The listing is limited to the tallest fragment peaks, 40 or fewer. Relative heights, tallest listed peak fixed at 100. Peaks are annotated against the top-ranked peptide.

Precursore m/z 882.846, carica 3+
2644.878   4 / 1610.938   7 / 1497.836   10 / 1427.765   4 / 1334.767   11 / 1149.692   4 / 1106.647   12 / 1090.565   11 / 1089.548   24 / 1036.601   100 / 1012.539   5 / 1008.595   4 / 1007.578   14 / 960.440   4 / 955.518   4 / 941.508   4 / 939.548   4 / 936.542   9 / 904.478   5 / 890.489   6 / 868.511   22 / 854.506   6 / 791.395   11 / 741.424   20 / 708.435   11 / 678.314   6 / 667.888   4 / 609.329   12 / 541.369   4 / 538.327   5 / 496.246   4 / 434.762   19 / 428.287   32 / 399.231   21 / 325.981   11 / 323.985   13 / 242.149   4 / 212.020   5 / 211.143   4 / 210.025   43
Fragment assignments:
y4: 428.287
y5: 541.369
y8: 868.511
y8++: 434.762
y9: 939.548
y10: 1036.601
y11: 1149.692
y13: 1427.765
b4: 399.231
b7: 708.435
b9: 936.542
b10: 1007.578
b11: 1106.647
b13: 1334.767
b13++: 667.888
b14: 1497.836
b15: 1610.938
y17-H2O++: 904.478
internal PL: 211.143
Top hit: NKGVPLVLDAVIDYLPAPTEIPAIK - firm
Mods: none
Monoisotopic mass: 2645.5044 Da
Share of listed intensity explained: 59%
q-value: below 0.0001
Protein's organism: Pseudomonas aeruginosa
Precursor neutral mass: 2645.516 Da

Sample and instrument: The sample originates from Pseudomonas aeruginosa PAO1. Sample details: strain: PAO1; material: cell lysate; medium: iron-starvation medium. Digest: trypsin. The peptides were measured on Q Exactive.